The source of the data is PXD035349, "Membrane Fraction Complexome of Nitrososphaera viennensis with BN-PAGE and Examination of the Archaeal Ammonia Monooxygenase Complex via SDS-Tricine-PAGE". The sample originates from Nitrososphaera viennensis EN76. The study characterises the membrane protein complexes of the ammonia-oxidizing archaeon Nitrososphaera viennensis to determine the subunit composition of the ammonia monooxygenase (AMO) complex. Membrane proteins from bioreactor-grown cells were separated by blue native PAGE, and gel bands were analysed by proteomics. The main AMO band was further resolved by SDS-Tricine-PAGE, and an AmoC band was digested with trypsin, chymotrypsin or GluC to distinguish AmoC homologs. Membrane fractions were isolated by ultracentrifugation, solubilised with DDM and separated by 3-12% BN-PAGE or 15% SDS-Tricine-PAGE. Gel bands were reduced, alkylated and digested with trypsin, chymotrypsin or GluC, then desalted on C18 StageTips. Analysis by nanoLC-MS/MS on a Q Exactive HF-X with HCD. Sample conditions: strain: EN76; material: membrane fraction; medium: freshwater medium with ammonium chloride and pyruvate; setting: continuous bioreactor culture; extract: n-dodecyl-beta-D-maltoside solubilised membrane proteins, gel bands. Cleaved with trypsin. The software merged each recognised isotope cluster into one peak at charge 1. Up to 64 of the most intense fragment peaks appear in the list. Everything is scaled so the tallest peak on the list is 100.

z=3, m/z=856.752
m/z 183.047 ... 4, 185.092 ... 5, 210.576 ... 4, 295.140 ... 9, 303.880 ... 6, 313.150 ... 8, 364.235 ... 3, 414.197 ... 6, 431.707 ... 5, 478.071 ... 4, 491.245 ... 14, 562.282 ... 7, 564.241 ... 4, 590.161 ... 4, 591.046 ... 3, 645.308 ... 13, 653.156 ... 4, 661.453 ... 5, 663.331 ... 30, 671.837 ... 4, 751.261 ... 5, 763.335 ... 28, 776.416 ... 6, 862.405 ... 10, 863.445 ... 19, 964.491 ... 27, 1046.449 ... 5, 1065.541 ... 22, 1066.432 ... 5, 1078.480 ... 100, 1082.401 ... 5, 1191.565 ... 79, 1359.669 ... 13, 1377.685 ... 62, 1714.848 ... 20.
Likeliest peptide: DRYEAQVTDLPSQTTSITAGDATK
Confidence: 99%
PTMs: none
Elemental formula: C107H174N30O43
Intensity explained: 83%
From protein: DUF6438 domain-containing protein (NVIE_000070, A0A060HBN0)
Taxon: Nitrososphaera viennensis
Neutral mass: 2567.234 Da
Peak identities:
1078.48 → b9
1191.57 → b10
1377.69 → y14
663.33 → y7
763.34 → b6
964.49 → y10
1065.54 → y11
863.45 → y9
491.25 → y5
1359.67 → y14-H2O
862.41 → b7
295.14 → int(PSQ-H2O)
313.15 → int(PSQ)
562.28 → y6
414.20 → int(PSQT)
776.42 → y8
431.71 → b7(2+)
185.09 → int(PS)
564.24 → b4